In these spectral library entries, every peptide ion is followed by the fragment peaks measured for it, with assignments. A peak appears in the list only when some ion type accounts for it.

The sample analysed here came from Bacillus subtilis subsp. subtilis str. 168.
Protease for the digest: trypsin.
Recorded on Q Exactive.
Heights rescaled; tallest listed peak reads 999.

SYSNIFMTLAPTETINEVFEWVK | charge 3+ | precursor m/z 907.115
```text
(1163.605, 223) (y9)
(1050.525, 855) (y8)
(936.477, 248) (y7)
(807.440, 228) (y6)
(708.370, 399) (y5)
(565.261, 364) (b5)
(561.301, 290) (y4)
(547.254, 200) (b5-H2O)
(542.279, 204) (int PTETI)
(432.259, 274) (y3)
(429.198, 245) (int PTET)
(310.139, 227) (a3)
(251.103, 306) (b2)
(246.181, 210) (y2)
(244.093, 221) (int NE)
(223.108, 999) (a2)
(215.139, 240) (int TL)
(202.082, 200) (int SN)
(199.108, 220) (int PT)
(187.144, 257) (int TL-CO)
(185.129, 857) (int LA)
(171.113, 207) (int PT-CO)
(159.092, 323) (imm W)
(157.134, 178) (int LA-CO)
(147.113, 731) (y1)
(136.075, 202) (imm Y)
(130.086, 243) (y1-NH3)
(129.102, 177) (y1-H2O)
(120.081, 187) (imm F)
```
Certainty: almost certain